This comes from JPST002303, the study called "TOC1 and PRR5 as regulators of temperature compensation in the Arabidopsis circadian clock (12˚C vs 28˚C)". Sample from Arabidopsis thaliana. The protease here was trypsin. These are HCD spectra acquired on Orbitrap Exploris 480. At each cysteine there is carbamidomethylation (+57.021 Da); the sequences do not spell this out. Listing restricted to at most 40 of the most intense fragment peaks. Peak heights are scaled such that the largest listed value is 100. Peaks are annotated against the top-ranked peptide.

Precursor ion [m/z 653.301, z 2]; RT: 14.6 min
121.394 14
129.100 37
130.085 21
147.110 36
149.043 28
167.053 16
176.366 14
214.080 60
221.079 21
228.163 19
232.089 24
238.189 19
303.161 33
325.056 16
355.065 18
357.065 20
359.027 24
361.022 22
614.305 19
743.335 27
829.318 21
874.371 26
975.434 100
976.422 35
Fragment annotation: y1-17 (130.085), y1 (147.110), b3-18 (214.080), b3 (232.089), y5 (614.305), y8 (975.434)
Peptide call: SSGVTMECHAVK [0.90]
Modifications: only the fixed ones
Formula: C52H88N16O19S2
Explained intensity: 39%
Cleavages seen: 4 of 11
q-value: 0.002
Neutral mass: 1304.587 Da
Stretches of unproven order: S1-G3, T5-E7, C8-V11